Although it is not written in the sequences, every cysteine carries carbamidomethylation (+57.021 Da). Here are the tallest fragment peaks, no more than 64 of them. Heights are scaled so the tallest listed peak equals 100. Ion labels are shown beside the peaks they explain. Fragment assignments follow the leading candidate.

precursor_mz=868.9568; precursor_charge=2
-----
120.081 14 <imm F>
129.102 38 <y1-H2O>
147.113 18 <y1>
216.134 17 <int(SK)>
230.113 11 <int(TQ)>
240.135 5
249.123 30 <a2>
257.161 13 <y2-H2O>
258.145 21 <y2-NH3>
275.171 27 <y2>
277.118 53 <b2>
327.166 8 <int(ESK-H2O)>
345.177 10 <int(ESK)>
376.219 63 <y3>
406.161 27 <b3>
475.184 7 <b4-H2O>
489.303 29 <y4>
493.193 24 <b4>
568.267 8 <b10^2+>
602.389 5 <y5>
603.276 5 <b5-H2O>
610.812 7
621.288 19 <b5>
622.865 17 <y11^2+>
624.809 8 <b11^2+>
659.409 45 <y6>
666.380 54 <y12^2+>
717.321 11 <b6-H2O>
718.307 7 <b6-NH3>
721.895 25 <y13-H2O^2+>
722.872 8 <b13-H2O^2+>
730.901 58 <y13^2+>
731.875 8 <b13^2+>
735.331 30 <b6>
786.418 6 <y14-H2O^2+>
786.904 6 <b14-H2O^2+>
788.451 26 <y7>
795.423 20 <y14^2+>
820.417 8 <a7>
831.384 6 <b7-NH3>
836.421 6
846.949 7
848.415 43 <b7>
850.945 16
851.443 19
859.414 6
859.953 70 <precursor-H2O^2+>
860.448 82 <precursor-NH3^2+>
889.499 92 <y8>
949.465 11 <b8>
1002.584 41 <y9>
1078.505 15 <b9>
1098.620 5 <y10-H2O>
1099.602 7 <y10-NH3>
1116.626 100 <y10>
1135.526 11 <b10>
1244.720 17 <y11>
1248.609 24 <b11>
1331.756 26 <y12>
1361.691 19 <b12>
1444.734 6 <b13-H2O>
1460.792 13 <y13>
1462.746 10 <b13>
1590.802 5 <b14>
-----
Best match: FEESKNITEGLLTQK [99%]
Mods: none
Calculated mass: 1735.8992 Da
Precursor error: -0.1 ppm
Matched intensity: 95%
Cleavages seen: 14 of 14
Precursor neutral mass: 1735.899 Da

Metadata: The fragments were produced by HCD. The sample consists of synthetic peptides.